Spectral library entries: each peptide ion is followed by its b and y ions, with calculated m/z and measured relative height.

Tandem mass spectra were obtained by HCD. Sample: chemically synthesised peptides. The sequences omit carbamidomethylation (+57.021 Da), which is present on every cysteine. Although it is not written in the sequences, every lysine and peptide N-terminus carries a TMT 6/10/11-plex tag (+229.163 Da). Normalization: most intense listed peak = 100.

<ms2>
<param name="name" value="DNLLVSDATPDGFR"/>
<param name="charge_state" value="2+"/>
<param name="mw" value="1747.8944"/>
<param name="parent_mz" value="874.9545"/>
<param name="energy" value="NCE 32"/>
<mz>175.119 345.197 379.209 459.240 494.236 572.324 591.289 685.408 692.336 763.373 784.477 871.509 878.400 965.432 986.536 1057.573 1064.501 1158.620 1177.585 1290.669 1370.700 1404.712</mz>
<y>16 21 100 12 1 27 9 35 4 48 28 8 5 16 31 9 13 14 10 3 14 4</y>
<ann>"y1" "b1" "y3" "b2" "y4" "b3" "y5" "b4" "y6" "y7" "b5" "b6" "y8" "y9" "b7" "b8" "y10" "b9" "y11" "y12" "b11" "y13"</ann>
</ms2>

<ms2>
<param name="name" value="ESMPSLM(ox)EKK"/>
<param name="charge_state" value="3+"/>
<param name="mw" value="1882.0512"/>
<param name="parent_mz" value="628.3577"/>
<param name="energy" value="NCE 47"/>
<mz>359.213 367.270 376.276 431.792 446.245 577.285 674.338 733.534 761.370 862.576 874.454 1507.790</mz>
<y>61 13 39 8 100 60 6 5 18 3 6 2</y>
<ann>"b1" "y2²⁺" "y1" "y3²⁺" "b2" "b3" "b4" "y2" "b5" "y3" "b6" "b9"</ann>
</ms2>

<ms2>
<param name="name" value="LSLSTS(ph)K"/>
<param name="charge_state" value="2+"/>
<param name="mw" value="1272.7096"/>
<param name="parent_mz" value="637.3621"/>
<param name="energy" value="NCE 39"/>
<mz>343.254 376.276 430.286 543.370 630.402 731.450</mz>
<y>98 100 94 54 57 11</y>
<ann>"b1" "y1" "b2" "b3" "b4" "b5"</ann>
</ms2>